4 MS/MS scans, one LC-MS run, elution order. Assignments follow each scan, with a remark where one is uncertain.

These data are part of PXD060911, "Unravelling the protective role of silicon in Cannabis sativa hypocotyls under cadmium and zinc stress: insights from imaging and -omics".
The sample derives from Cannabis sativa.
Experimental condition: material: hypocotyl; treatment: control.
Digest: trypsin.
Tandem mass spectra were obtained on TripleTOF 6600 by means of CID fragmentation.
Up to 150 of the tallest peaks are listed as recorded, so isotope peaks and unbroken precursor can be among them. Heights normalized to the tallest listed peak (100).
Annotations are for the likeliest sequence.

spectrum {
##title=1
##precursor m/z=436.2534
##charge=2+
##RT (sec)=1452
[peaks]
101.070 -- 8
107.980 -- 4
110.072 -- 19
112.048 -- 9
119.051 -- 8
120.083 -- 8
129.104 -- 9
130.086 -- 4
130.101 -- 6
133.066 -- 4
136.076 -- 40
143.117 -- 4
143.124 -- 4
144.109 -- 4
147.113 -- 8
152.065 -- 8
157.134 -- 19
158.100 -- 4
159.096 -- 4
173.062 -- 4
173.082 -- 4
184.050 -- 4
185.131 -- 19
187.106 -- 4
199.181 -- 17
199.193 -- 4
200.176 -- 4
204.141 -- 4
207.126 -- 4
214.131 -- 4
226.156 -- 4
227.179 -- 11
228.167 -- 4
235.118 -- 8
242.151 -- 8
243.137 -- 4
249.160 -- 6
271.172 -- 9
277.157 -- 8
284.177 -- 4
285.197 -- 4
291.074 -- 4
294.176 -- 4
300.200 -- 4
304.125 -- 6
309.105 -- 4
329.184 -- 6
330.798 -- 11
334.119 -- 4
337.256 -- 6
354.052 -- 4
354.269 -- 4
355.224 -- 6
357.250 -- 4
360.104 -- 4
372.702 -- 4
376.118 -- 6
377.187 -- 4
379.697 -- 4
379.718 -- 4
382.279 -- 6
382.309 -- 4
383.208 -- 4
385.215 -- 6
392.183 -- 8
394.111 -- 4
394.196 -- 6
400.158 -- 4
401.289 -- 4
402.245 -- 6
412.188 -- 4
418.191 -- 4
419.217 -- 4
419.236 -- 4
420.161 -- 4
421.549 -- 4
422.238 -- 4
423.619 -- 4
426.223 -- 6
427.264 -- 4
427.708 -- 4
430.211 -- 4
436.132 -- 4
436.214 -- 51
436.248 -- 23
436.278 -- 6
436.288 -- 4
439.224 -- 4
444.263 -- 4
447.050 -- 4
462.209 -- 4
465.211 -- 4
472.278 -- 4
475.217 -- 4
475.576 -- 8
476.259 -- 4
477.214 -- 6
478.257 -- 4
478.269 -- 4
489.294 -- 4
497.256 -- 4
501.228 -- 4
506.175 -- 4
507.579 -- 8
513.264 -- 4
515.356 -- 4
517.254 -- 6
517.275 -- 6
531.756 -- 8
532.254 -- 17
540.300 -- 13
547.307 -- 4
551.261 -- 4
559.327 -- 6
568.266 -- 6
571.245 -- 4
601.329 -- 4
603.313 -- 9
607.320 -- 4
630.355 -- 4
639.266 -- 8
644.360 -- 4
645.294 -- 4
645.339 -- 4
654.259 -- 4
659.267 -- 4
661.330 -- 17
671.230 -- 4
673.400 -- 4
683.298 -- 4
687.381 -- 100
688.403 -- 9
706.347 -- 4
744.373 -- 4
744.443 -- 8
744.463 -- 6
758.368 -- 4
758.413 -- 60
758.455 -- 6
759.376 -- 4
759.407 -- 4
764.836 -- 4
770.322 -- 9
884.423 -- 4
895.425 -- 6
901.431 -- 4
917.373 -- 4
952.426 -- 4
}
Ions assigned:
y6 687.38
y7 758.41
a2 157.13
b2 185.13
imm. Q 101.07
b3 242.15
y3-NH3 385.22
y3 402.25
y4 517.28
y7++ 379.72
y5 630.36
Potential peptides:
1) IAGLDVQR (0.40)

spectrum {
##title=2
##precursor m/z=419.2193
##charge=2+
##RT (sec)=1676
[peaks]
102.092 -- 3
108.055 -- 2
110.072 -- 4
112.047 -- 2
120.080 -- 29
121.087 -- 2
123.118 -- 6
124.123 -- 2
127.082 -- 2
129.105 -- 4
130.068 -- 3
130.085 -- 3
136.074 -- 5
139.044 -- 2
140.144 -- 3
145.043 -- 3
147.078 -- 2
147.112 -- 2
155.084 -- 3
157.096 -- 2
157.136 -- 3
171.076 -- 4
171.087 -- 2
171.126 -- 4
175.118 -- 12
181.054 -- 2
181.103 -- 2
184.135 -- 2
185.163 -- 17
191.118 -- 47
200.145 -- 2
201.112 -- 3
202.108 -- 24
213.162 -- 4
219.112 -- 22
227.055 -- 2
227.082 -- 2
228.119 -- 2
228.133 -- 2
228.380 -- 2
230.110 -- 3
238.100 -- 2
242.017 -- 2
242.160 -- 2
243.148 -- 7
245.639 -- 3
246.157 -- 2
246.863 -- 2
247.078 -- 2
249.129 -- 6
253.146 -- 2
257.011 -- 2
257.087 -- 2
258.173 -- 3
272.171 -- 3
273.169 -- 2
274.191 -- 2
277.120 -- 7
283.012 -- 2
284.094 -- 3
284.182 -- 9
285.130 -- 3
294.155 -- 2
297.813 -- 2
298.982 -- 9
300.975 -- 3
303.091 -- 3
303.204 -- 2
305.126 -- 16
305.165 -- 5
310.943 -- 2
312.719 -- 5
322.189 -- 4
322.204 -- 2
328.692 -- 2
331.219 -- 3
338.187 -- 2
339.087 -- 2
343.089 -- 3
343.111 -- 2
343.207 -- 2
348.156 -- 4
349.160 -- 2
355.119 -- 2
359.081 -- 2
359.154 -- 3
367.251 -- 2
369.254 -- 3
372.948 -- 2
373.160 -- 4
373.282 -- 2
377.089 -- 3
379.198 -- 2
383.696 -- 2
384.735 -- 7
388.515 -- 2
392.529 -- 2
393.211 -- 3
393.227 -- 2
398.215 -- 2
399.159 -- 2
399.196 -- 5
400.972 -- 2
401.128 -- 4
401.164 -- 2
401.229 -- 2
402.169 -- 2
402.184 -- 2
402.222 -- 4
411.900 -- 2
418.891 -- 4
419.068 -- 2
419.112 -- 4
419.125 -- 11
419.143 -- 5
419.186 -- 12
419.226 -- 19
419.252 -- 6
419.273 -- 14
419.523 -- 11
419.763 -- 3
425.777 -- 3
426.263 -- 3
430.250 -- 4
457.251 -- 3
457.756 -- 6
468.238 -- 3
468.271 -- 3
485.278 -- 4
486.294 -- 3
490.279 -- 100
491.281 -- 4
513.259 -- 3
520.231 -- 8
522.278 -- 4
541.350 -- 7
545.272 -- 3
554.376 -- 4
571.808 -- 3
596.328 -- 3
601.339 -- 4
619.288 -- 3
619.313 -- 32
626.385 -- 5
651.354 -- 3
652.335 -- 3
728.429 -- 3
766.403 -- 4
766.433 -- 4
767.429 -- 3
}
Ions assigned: no ion series assigned
Potential peptides: unidentified

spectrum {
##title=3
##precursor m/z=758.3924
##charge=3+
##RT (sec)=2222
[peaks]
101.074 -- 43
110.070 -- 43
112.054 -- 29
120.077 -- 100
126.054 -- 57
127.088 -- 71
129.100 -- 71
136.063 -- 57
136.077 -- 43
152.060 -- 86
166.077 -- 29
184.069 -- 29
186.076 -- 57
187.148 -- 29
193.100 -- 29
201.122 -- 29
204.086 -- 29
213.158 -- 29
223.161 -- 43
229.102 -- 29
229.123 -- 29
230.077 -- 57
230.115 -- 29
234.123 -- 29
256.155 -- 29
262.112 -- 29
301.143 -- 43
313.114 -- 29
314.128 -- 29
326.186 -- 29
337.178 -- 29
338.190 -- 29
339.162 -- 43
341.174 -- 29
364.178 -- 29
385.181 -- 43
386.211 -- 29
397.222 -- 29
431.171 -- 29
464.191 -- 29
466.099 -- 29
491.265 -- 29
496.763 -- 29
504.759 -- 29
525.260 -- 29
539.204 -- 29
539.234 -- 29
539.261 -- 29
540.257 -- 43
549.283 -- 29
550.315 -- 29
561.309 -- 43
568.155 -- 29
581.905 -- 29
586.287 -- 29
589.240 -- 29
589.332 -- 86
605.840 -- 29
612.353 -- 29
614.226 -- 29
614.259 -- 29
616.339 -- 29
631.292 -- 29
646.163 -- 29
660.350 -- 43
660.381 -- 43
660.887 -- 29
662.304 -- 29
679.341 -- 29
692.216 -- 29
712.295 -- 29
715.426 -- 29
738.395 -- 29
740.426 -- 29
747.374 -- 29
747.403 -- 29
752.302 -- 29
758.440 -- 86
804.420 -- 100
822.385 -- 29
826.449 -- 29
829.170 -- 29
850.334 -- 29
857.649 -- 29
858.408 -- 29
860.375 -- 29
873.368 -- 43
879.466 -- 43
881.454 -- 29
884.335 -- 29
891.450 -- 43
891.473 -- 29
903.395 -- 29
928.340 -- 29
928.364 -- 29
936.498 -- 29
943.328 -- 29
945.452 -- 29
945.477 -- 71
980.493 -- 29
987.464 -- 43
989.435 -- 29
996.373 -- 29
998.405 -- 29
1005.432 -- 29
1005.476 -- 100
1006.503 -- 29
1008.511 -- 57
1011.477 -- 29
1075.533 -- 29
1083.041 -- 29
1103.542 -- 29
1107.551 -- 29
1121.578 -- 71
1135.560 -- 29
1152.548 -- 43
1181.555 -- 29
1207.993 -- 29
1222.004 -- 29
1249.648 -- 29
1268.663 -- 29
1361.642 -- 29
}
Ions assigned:
y8 804.42
y10 1005.48
y5 589.33
b10 1121.58
b9 1008.51
imm. H 110.07
b10++ 561.31
b8 879.47
y9 891.45
y11 1152.55
b9++ 504.76
y7 747.40
b11 1268.66
Potential peptides:
1) KGLLHSDQELFNSGSADSIVR (0.90)
Theoretical neutral mass: 2272.1448 Da

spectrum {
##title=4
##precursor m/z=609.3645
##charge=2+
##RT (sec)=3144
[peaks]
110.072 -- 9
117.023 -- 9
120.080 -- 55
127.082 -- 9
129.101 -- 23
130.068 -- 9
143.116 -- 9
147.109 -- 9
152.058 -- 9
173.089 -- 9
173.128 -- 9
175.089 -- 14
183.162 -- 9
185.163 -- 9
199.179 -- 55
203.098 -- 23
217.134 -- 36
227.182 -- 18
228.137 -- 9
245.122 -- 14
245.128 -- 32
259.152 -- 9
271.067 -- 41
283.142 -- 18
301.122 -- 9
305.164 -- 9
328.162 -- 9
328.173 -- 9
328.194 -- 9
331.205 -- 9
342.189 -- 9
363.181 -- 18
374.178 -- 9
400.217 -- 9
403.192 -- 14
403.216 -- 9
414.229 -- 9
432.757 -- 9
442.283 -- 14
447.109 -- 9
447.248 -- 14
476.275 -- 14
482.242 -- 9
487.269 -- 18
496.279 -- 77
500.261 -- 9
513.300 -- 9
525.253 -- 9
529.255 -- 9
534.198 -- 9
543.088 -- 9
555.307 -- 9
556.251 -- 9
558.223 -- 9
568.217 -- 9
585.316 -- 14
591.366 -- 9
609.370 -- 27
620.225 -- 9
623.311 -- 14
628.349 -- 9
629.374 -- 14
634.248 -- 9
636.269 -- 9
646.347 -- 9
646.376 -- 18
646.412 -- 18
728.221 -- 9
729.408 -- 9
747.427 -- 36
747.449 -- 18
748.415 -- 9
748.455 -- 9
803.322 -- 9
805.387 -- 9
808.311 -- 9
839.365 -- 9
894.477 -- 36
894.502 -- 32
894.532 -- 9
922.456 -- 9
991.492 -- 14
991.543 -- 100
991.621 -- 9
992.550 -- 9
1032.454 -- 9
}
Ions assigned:
y9 991.54
y9++ 496.28
imm. F 120.08
a2 199.18
y7 747.43
y8 894.50
y1-H2O 129.10
y3 363.18
y9-H2O++ 487.27
y6 646.38
y4 476.28
b6 629.37
y7-H2O 729.41
y9 M+1 992.55
Potential peptides:
1) LIPFTGILSEK (0.98)
Theoretical neutral mass: 1216.7067 Da